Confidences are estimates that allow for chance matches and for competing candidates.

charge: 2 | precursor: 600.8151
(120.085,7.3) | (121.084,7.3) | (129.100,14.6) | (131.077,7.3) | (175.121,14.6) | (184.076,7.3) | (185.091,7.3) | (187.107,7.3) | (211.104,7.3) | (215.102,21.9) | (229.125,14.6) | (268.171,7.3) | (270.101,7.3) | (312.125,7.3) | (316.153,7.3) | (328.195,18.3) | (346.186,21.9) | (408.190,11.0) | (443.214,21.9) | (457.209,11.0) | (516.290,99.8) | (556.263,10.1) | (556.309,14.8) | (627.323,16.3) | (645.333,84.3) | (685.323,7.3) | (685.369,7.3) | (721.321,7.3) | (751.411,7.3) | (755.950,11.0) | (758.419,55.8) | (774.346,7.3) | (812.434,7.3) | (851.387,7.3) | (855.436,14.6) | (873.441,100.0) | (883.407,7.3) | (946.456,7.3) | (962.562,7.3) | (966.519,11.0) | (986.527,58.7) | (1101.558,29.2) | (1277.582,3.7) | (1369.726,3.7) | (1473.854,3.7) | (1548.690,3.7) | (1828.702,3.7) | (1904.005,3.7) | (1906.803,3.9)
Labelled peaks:
y1	175.121
y3	346.186
y5	516.290
y6	645.333
y7	758.419
y8	873.441
y9	986.527
y10	1101.558
b2	215.102
b4	443.214
b8	855.436
y6-H2O	627.323
a2	187.107
Best candidate: VDIDIEGLGNR [almost certain]
Backbone bonds with an ion: 8 of 10

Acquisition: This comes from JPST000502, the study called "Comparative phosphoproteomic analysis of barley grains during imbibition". The protein sample was treated with trypsin for digestion. Measurements were performed with TripleTOF 5600 as the instrument.